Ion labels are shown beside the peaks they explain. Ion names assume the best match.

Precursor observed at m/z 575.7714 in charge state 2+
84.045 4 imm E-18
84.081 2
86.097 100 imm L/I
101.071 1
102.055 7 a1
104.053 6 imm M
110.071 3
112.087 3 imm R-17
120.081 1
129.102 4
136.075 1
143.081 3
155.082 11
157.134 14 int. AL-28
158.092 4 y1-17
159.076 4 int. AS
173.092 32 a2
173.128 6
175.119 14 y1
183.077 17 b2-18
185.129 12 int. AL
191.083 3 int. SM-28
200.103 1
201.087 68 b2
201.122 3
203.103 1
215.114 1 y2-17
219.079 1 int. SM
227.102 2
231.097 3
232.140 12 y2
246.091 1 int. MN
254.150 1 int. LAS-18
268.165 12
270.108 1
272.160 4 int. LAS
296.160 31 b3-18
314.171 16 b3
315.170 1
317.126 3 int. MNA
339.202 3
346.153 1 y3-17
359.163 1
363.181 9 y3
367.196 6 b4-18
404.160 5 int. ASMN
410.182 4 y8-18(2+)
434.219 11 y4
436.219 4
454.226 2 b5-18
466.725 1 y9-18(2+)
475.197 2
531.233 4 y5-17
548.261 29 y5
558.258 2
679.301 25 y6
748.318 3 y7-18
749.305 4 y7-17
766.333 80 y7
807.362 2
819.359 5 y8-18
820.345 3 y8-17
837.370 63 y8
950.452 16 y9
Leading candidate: EALASMNAMGR (prob. 0.99)
Molecular formula: C45H79N15O16S2
Theoretical neutral mass: 1149.5271 Da
Share of listed intensity explained: 90%
Protein match: NAD-dependent epimerase/dehydratase family protein (MXAN_1416, Q1DCF0)
Location: 208-218
Observed mass: 1149.528 Da
Order not shown by the fragments: E1-A2

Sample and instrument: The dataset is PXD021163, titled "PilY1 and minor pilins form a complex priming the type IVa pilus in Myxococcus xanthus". The sample under study is from Myxococcus xanthus DK 1622. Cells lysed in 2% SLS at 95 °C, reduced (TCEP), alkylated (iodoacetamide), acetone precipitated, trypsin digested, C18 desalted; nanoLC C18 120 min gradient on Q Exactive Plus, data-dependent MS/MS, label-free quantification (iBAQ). The sample: strain: DK1622 derivative. Cleaved with trypsin.